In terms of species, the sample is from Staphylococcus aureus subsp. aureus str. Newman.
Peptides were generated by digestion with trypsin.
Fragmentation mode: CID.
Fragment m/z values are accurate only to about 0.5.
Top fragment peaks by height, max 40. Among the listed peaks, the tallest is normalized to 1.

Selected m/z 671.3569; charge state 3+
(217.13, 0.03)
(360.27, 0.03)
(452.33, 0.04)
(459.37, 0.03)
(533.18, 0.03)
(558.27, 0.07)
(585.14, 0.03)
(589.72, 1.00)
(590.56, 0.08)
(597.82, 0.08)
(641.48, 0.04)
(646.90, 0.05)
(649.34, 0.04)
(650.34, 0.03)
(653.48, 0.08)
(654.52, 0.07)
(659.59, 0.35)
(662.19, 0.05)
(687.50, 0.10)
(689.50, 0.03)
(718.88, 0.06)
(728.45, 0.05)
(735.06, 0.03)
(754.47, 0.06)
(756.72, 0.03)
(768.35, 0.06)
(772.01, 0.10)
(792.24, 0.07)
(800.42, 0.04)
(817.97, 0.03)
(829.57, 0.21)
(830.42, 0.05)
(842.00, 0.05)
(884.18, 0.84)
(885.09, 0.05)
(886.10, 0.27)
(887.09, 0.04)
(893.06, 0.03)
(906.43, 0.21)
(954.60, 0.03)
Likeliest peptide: QIIDSYLNHQIEVVANR
Estimated confidence: secure, 99%
Modified residues: none
Formula: C88H142N26O28
Precursor mass error: +0.1 ppm
Order not shown by the fragments: Q1-I2, S5-Y6, L7-N8, H9-Q10, A15-R17
Marked peaks: {"886.10": "y15²⁺", "829.57": "y14²⁺", "772.01": "y13²⁺", "687.50": "y6", "597.82": "b10-H2O²⁺", "558.27": "y5", "646.90": "y11²⁺", "800.42": "y7", "360.27": "y3", "533.18": "y9²⁺", "459.37": "y4"}